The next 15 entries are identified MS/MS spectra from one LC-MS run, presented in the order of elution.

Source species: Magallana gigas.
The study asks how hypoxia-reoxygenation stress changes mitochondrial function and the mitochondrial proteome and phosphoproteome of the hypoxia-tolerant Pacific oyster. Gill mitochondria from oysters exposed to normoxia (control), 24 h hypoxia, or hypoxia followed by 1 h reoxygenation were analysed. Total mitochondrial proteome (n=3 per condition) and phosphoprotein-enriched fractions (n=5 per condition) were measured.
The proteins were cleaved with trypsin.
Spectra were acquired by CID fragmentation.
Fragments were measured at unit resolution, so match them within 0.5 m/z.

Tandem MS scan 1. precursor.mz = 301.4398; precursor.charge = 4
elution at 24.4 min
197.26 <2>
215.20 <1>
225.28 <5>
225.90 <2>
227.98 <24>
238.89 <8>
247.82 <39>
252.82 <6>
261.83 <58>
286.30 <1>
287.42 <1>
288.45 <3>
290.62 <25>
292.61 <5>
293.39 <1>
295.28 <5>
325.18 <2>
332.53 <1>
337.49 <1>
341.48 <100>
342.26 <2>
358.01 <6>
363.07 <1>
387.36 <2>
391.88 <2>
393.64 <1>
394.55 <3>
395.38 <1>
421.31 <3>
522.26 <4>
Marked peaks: {"y6^3": 227.98, "b5^2 or y7^3": 261.83, "y5^2": 292.61, "y6^2": 341.48, "y7^2": 391.88, "b4": 421.31, "b5": 522.26}
Possible peptides:
1. LHGITPARPLK: 90%

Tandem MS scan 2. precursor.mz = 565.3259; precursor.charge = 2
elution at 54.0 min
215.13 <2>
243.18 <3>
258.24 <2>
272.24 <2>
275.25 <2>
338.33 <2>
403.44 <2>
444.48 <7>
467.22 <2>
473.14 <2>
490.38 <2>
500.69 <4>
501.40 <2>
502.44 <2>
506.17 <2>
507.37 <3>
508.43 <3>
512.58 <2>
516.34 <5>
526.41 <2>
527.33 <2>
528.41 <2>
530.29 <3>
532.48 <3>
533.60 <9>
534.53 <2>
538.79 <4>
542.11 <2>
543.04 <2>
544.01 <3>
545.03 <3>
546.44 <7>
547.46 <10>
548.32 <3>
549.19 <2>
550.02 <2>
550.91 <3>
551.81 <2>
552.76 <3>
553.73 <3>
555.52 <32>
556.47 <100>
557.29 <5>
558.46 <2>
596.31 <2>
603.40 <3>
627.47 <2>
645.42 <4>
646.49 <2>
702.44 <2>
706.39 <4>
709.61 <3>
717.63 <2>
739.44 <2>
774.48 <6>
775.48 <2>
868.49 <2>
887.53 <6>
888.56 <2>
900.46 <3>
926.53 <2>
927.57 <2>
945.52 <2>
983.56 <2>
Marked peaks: {"a2": 215.13, "b2": 243.18, "y3": 403.44, "y4": 516.34, "prec-H2O^2": 556.47, "y5": 645.42, "y5 iso1": 646.49, "y6": 774.48, "y6 iso1": 775.48, "y7": 887.53, "y7 iso1": 888.56}
Possible peptides:
1. ELLEEIKQK: 99%

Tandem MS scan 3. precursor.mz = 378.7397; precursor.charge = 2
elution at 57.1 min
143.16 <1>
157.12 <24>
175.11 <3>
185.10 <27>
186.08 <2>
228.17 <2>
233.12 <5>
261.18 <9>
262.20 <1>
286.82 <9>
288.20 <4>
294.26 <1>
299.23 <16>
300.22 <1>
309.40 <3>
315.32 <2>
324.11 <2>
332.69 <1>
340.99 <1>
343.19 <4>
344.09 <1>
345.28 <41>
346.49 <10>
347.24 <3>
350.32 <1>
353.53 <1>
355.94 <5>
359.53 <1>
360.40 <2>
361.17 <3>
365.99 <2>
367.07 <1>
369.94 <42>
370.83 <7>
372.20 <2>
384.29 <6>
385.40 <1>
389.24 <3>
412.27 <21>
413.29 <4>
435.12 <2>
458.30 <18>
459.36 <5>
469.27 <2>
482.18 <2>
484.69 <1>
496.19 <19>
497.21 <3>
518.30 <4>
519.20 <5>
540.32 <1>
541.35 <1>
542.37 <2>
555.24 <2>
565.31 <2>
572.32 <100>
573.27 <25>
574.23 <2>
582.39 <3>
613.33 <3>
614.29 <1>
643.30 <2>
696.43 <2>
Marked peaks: {"a2 or y1-H2O": 157.12, "y1": 175.11, "b2": 185.10, "y5^2": 286.82, "y2": 288.20, "b3": 299.23, "y6^2": 343.19, "y3": 345.28, "prec-H2O^2": 369.94, "a4": 384.29, "b4": 412.27, "b4 iso1": 413.29, "y4": 458.30, "y4 iso1": 459.36, "b5": 469.27, "y5-NH3": 555.24, "y5": 572.32, "y5 iso1": 573.27, "b6": 582.39}
Possible peptides:
1. ALNIGLR: 99%

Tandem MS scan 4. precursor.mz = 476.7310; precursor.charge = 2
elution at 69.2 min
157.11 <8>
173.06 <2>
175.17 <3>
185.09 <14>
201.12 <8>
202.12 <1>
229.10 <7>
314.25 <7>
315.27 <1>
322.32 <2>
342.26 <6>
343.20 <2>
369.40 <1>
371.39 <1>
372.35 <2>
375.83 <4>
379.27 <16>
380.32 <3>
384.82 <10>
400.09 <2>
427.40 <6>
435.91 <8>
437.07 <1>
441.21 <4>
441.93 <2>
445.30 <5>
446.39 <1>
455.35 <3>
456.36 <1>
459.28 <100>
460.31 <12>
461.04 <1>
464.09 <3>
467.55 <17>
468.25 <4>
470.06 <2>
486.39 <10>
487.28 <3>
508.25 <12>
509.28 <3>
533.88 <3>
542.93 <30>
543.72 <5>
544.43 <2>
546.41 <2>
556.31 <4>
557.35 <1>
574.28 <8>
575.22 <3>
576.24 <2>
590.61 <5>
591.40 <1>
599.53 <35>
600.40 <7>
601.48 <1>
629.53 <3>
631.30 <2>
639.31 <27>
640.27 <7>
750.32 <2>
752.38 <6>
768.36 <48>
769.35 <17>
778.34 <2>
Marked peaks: {"a2 or y1-H2O": 157.11, "y1": 175.17, "b2": 185.09, "b3": 314.25, "y2": 322.32, "y3": 379.27, "y3 iso1": 380.32, "y6^2": 384.82, "y7^2": 441.21, "b4": 445.30, "b4 iso1": 446.39, "prec-H2O^2": 467.55, "y4": 508.25, "y4 iso1": 509.28, "b5-H2O": 556.31, "b5-H2O iso1": 557.35, "b5": 574.28, "b5 iso1": 575.22, "b6": 631.30, "y5": 639.31, "y5 iso1": 640.27, "y6": 768.36, "y6 iso1": 769.35, "b7": 778.34}
Possible peptides:
1. ALEMEGFR: 99%

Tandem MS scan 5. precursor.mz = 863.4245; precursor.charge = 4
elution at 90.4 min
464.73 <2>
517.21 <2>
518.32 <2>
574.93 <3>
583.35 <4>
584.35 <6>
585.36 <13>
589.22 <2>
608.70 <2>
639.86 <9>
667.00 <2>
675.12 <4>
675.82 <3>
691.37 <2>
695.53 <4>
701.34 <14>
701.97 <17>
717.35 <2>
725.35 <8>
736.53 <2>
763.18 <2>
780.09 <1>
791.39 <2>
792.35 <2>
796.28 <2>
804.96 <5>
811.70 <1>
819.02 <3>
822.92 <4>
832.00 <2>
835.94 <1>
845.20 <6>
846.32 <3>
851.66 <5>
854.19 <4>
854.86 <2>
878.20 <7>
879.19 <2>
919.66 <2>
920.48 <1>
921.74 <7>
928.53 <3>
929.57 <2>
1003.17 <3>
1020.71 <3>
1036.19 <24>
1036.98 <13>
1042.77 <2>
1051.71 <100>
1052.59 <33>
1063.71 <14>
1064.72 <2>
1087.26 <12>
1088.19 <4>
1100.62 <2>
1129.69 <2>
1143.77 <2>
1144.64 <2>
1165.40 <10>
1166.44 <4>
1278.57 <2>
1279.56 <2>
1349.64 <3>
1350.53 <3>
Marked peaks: {"b12^2": 639.86, "y18^3": 701.34, "y15^2": 878.20, "y16^2": 921.74, "y17^2": 1003.17, "b10": 1036.19, "y18^2": 1051.71, "y29^3": 1063.71, "y19^2": 1087.26, "y20^2": 1143.77, "b11": 1165.40, "b11 iso1": 1166.44, "b13": 1349.64, "b13 iso1": 1350.53}
Possible peptides:
1. YVEDNSTGAVEIAPYSPVSPQEDIEEKDKLK: 90%

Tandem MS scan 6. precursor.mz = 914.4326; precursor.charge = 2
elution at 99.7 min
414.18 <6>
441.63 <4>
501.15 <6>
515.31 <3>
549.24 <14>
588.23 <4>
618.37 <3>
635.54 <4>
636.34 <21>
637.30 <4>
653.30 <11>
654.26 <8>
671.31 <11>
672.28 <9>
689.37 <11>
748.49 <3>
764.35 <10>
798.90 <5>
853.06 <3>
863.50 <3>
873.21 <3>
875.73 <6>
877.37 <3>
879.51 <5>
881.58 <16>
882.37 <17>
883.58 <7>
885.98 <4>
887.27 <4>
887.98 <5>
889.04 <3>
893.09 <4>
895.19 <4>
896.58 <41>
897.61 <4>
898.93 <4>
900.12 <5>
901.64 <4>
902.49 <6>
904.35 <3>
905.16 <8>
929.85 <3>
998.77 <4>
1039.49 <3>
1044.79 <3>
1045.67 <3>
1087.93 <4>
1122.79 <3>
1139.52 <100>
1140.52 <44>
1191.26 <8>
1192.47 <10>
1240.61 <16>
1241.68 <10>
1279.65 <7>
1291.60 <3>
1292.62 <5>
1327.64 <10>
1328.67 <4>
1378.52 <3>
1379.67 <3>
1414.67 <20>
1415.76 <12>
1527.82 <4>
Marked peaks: {"b4": 414.18, "b5": 501.15, "y5": 549.24, "b6": 588.23, "y6-H2O": 618.37, "y6": 636.34, "y6 iso1": 637.30, "b7-H2O": 671.31, "b7": 689.37, "y7": 764.35, "y10": 1139.52, "y10 iso1": 1140.52, "b11": 1192.47, "y11": 1240.61, "y11 iso1": 1241.68, "b12": 1279.65, "y12": 1327.64, "y12 iso1": 1328.67, "y13": 1414.67, "y13 iso1": 1415.76, "y14": 1527.82}
Possible peptides:
1. NADISSTPMFQSPAFSK: 99%

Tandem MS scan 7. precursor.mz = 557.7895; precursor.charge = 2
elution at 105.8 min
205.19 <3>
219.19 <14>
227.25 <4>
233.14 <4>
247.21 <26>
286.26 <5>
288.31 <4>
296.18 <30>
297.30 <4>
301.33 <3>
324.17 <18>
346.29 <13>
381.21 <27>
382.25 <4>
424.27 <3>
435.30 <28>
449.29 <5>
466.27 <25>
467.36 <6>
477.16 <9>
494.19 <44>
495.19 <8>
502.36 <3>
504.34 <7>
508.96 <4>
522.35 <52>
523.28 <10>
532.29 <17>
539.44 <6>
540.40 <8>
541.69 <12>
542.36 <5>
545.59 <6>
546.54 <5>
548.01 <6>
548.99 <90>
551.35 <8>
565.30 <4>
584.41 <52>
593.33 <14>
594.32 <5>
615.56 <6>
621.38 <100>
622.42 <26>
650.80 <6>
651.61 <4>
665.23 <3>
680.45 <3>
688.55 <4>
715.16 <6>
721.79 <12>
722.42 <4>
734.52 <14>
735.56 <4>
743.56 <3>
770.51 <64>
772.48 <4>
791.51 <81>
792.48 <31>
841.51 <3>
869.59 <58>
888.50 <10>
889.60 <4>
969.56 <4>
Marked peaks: {"y2": 288.31, "a2": 296.18, "b2": 324.17, "b3": 381.21, "b3 iso1": 382.25, "y3": 435.30, "a4": 466.27, "b4": 494.19, "b4 iso1": 495.19, "y4-H2O": 504.34, "y4": 522.35, "y4 iso1": 523.28, "prec-H2O^2": 548.99, "a5": 565.30, "b5": 593.33, "b5 iso1": 594.32, "y5": 621.38, "y5 iso1": 622.42, "b6": 680.45, "y6": 734.52, "y6 iso1": 735.56, "y7": 791.51, "y7 iso1": 792.48}
Possible peptides:
1. C[Carbamidomethyl]YGIVSFLR: 99%

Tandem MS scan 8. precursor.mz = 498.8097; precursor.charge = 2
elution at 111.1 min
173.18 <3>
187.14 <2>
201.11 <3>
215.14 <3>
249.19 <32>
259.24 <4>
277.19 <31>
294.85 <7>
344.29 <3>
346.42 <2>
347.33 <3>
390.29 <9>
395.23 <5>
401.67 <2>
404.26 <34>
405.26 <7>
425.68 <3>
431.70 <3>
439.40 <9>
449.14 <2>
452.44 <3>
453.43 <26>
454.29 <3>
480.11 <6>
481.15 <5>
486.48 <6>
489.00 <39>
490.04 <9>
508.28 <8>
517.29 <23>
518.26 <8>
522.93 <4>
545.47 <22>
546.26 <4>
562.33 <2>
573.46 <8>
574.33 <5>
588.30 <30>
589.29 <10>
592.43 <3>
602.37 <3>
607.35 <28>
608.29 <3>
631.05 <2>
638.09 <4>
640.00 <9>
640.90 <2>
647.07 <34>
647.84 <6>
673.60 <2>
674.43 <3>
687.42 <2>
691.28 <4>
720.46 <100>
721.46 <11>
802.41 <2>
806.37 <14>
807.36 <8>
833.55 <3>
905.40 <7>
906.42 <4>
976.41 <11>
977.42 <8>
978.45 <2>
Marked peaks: {"a2": 249.19, "b2-H2O": 259.24, "b2": 277.19, "b3": 390.29, "y3": 395.23, "y4": 508.28, "b5": 602.37, "y5": 607.35, "y5 iso1": 608.29, "y6": 720.46, "y6 iso1": 721.46, "y7": 833.55}
Possible peptides:
1. YLIVLFTK: 99%

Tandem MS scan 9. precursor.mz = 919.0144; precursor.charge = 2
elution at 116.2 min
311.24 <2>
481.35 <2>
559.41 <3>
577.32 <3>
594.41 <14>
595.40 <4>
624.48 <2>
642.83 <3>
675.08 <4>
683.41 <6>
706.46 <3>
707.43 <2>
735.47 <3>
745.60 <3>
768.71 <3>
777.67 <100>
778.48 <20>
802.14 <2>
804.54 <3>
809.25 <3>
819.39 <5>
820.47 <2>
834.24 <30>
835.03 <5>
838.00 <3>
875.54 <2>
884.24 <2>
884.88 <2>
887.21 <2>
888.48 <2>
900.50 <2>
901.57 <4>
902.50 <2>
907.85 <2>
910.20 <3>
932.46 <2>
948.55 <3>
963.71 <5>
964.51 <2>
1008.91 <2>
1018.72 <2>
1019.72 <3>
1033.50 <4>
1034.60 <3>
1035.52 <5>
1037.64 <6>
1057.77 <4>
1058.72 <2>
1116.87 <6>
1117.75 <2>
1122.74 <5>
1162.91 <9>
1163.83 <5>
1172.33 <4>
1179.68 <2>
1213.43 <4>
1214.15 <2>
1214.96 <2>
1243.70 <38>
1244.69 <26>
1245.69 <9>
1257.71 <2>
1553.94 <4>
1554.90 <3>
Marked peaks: {"y7": 559.41, "b6-NH3": 577.32, "b6": 594.41, "b6 iso1": 595.40, "y8": 706.46, "y16^2": 777.67, "b8": 804.54, "y9": 819.39, "y9 iso1": 820.47, "y17^2": 834.24, "b9-NH3": 888.48, "prec-H2O^2": 910.20, "y10": 932.46, "b10": 1018.72, "y11": 1033.50, "y11 iso1": 1034.60, "y13": 1243.70, "y13 iso1": 1244.69, "y16": 1553.94, "y16 iso1": 1554.90}
Possible peptides:
1. AVLPNVPITLIM[Oxidation]GGPGSGK: 90%

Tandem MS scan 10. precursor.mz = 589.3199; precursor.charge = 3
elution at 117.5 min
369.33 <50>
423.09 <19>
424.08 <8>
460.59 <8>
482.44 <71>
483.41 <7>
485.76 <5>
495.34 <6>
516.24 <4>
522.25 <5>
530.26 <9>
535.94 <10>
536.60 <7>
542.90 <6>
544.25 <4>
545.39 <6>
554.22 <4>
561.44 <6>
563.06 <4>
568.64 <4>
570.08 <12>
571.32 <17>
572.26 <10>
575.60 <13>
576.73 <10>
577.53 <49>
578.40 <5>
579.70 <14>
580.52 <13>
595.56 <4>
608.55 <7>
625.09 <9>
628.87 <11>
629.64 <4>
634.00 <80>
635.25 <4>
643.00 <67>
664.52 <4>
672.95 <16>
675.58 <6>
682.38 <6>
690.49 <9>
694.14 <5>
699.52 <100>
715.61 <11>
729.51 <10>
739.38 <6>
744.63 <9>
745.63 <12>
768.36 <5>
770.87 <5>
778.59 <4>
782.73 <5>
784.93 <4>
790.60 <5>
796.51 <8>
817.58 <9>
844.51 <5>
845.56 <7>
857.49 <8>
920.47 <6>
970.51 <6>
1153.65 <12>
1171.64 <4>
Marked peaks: {"y3": 369.33, "y4": 482.44, "y4 iso1": 483.41, "b9^2": 485.76, "b10^2": 542.90, "b11-H2O^2 or y5-H2O": 577.53, "y5": 595.56, "y11-H2O^2": 625.09, "y11^2": 634.00, "b12^2": 643.00, "y6": 682.38, "b13-H2O^2": 690.49, "b13^2": 699.52, "b8": 857.49, "b9": 970.51, "b11": 1171.64}
Possible peptides:
1. AAQQTDEILNSILPPR: 99%

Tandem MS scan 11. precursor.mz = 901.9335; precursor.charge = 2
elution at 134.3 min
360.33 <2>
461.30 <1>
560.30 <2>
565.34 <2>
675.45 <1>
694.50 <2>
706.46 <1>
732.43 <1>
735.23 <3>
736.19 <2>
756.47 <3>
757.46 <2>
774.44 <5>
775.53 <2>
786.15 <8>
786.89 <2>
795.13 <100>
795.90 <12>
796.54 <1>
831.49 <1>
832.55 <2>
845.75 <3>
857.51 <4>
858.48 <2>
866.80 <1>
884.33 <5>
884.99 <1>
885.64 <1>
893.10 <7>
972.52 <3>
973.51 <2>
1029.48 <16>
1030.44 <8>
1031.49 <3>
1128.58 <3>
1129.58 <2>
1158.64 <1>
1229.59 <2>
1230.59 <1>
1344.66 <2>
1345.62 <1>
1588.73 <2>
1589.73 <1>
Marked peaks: {"y4": 565.34, "b7-H2O": 756.47, "b7": 774.44, "b7 iso1": 775.53, "y13-H2O^2": 786.15, "y13^2": 795.13, "b8": 831.49, "y14^2": 845.75, "y6": 857.51, "y6 iso1": 858.48, "prec-H2O^2": 893.10, "y7": 972.52, "y7 iso1": 973.51, "y8": 1029.48, "y8 iso1": 1030.44, "y9": 1128.58, "y9 iso1": 1129.58, "y10": 1229.59, "y10 iso1": 1230.59, "y11": 1344.66, "y11 iso1": 1345.62}
Possible peptides:
1. ITPFDTVGDYENYIR: 99%

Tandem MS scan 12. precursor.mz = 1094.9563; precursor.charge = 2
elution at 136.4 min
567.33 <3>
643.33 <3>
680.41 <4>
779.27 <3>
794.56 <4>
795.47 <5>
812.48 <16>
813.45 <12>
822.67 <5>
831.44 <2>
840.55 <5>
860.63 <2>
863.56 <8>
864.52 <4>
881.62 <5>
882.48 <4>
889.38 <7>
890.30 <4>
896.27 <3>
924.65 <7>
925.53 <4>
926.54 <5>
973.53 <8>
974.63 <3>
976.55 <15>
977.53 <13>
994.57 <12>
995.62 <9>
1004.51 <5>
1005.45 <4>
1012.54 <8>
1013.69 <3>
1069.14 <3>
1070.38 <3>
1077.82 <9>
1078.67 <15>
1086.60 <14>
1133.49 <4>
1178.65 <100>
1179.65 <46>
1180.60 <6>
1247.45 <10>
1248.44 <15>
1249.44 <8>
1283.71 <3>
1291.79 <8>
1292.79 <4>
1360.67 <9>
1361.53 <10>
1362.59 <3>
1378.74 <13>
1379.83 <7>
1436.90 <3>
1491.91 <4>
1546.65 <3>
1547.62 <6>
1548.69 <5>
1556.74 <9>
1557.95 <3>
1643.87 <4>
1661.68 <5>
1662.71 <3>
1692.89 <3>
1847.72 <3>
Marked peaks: {"b5": 643.33, "b6-NH3": 812.48, "y7": 889.38, "y7 iso1": 890.30, "b7-H2O": 924.65, "y8": 1004.51, "y10": 1247.45, "b10-NH3": 1283.71, "y11": 1360.67, "y12": 1546.65, "b12": 1547.62, "b12 iso1": 1548.69}
Possible peptides:
1. QTLWNWIDQDC[Carbamidomethyl]SGDYC[Carbamidomethyl]K: 90%

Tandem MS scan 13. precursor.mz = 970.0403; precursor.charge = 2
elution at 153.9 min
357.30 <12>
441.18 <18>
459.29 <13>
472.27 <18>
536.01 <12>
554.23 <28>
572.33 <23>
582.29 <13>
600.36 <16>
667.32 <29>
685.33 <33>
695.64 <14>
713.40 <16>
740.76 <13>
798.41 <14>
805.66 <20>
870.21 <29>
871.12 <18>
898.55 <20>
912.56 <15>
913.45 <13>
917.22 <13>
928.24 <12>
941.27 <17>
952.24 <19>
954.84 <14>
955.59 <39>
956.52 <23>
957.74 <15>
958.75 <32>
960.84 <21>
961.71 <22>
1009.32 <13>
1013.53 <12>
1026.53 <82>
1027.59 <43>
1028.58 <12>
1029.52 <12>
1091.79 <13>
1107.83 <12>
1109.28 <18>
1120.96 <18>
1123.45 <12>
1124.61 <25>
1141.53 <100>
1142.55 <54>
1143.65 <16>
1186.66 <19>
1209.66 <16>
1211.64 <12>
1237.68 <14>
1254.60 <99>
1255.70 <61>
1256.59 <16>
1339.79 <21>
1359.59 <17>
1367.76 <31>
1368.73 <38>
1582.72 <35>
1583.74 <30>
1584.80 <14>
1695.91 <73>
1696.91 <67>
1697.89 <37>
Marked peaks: {"y3": 357.30, "b4-H2O": 441.18, "b4": 459.29, "y4": 472.27, "b5-H2O": 554.23, "b5": 572.33, "y5-H2O": 582.29, "y5": 600.36, "b6-H2O": 667.32, "b6": 685.33, "y6": 713.40, "b7": 798.41, "y14^2": 805.66, "y15^2": 870.21, "y8": 955.59, "y8 iso1": 956.52, "prec-H2O^2": 960.84, "y9": 1026.53, "y9 iso1": 1027.59, "y10-NH3": 1124.61, "y10": 1141.53, "y10 iso1": 1142.55, "b11-NH3": 1209.66, "y11-NH3": 1237.68, "y11": 1254.60, "y11 iso1": 1255.70, "b12": 1339.79, "y12": 1367.76, "b14": 1582.72, "b14 iso1": 1583.74, "b15": 1695.91, "b15 iso1": 1696.91}
Possible peptides:
1. SLEELLLDANQLKDLPK: 99%

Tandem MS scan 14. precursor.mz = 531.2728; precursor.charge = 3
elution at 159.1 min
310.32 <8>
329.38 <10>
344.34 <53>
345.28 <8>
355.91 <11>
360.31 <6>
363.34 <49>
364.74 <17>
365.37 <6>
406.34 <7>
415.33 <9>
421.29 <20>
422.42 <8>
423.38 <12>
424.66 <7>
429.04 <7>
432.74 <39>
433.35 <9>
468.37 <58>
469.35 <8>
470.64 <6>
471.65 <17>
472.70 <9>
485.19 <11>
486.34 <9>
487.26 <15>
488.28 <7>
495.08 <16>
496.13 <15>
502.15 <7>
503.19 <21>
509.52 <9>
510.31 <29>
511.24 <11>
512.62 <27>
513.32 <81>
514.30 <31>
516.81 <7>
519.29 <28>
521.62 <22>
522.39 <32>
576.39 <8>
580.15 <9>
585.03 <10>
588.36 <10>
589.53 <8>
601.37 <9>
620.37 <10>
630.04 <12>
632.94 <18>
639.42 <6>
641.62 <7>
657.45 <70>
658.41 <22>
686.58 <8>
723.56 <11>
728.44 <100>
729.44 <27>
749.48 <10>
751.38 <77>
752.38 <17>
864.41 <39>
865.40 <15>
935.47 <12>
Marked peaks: {"y2": 310.32, "y5^2": 329.38, "b3": 360.31, "y6^2": 364.74, "y3-NH3": 406.34, "y7^2": 421.29, "y3": 423.38, "b7^2": 432.74, "b8^2": 468.37, "y4": 510.31, "y4 iso1": 511.24, "b10-H2O^2": 576.39, "b5": 588.36, "y5-H2O": 639.42, "y5": 657.45, "y5 iso1": 658.41, "b12^2": 723.56, "y6": 728.44, "y6 iso1": 729.44, "b6": 751.38, "b6 iso1": 752.38, "b7": 864.41, "b7 iso1": 865.40, "b8": 935.47}
Possible peptides:
1. MDILDYLAFSLYK: 99%

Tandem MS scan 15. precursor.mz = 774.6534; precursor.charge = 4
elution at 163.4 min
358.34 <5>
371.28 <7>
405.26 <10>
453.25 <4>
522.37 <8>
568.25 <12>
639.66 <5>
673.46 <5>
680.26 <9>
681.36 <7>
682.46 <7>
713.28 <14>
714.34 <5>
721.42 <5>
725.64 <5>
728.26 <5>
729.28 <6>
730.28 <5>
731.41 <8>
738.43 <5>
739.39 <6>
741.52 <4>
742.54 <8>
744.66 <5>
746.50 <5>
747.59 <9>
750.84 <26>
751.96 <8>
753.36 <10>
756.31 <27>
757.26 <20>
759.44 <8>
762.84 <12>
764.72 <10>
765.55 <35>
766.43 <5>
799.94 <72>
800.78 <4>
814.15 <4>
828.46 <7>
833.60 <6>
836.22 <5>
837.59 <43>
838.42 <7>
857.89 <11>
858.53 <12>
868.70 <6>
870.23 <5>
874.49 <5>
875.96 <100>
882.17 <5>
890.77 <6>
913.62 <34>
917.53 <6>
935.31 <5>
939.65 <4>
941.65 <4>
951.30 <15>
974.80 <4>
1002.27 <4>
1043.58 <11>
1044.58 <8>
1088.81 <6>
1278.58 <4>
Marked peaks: {"b3": 358.34, "b4-H2O": 453.25, "b5-H2O": 568.25, "y17^3": 680.26, "y18^3": 713.28, "y19^3": 750.84, "b13^2": 756.31, "y20^3": 799.94, "b7-H2O": 828.46, "y21^3": 837.59, "y14^2": 857.89, "y22^3": 875.96, "y23^3": 913.62, "y16^2 or y24^3": 951.30}
Possible peptides:
1. EDLLDIFIVHSVEEIQQLLEAHETFK: 99%